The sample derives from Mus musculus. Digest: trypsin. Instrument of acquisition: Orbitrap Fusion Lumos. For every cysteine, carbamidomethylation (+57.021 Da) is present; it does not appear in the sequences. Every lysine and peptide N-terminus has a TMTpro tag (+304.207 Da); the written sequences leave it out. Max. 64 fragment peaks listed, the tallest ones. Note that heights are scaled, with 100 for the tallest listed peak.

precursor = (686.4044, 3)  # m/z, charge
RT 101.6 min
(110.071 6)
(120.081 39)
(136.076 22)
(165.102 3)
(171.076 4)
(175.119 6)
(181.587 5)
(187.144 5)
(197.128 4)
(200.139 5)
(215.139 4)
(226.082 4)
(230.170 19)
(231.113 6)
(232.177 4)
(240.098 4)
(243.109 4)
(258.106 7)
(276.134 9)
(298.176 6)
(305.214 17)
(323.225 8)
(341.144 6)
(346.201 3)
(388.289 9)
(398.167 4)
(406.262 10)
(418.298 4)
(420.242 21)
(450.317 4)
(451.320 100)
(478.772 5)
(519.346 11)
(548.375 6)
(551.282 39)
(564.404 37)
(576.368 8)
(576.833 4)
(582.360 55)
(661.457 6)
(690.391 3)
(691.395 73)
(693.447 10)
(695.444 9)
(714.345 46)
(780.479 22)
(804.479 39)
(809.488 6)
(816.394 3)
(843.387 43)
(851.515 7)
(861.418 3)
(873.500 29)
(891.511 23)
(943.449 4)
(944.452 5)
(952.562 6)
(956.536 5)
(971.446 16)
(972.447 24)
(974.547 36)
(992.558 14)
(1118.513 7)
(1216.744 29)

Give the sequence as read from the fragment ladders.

With a charge of 3+, the precursor at m/z 686.4044 amounts to 2056.191 Da as a neutral molecule.

Series: y; read from: C-terminus; start: water plus a proton (19.018):
y1 451.320: +432.302 = K(+304.21)
y2 564.404: +113.084 = L/I
y3 693.447: +129.043 = E
y4 780.479: +87.032 = S
y5 851.515: +71.036 = A
y6 952.562: +101.047 = T
Intact peptide (MH+) less the final y ion: 1104.64 = residues left unassigned

Reading the b ions from the N-terminus, with a proton (1.007) as the start:
b1 406.262: +405.255 = T with the terminal +304.21
b2 519.346: +113.084 = L/I
b3 576.368: +57.022 = G
b4 691.395: +115.027 = D
b5 804.479: +113.084 = L/I
b6 891.511: +87.032 = S
b7 992.558: +101.047 = T

b 992.558 plus y 952.562 differs from the neutral mass plus two protons by 113.09 = L/I

Answer: the peptide is TIGDLSTLTASEIK, with calculated mass 2056.191 Da. Telling L from I takes more than these masses.

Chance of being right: 0.99
Peak identities: 451.320 y1+ | 691.395 b4+ | 804.479 b5+ | 564.404 y2+ | 974.547 b7-H2O+ | 873.500 b6-H2O+ | 891.511 b6+ | 780.479 y4+ | 305.214 intact tag | 992.558 b7+ | 519.346 b2+ | 693.447 y3+ | 406.262 b1+ | 576.368 b3+ | 851.515 y5+ | 548.375 a3+ | 952.562 y6+ | 187.144 int(TL-CO) | 215.139 int(TL) | 197.128 int(TL-H2O)
Probable co-eluting peptide: DMYEQFQNIMK, charge 3, m/z 685.69; its peaks: 551.282 b2+ | 582.360 y2+ | 695.444 y3+ | 714.345 b3+ | 809.488 y4+ | 843.387 b4+ | 971.446 b5+ | 1118.513 b6+